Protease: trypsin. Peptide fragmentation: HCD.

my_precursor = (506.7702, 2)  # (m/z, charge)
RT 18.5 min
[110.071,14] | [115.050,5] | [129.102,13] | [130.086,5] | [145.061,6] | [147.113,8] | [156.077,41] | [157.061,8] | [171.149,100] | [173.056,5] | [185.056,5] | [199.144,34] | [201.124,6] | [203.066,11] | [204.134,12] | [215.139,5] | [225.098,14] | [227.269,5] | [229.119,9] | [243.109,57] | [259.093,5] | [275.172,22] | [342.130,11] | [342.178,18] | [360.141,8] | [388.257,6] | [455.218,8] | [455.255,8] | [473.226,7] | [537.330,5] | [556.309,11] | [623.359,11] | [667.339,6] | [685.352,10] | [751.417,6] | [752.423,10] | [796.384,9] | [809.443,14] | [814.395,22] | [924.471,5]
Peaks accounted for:
m/z 110.071: immonium H
m/z 156.077: y1
m/z 171.149: a2
m/z 199.144: b2
m/z 201.124: int VE-CO
m/z 215.139: int TL
m/z 225.098: y2-H2O
m/z 229.119: int VE
m/z 243.109: y2
m/z 259.093: int EE
m/z 342.130: int EET-H2O
m/z 342.178: y3
m/z 360.141: int EET
m/z 473.226: int EETL
m/z 556.309: y5
m/z 667.339: y6-H2O
m/z 685.352: y6
m/z 752.423: b7-H2O
m/z 796.384: y7-H2O
m/z 814.395: y7
Top candidate: VVEETLVSH (99%)
Modifications: none
Formula: C44H73N11O16
Backbone bonds with an ion: 6 of 8
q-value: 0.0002
Peptide ends: one end was not made by the enzyme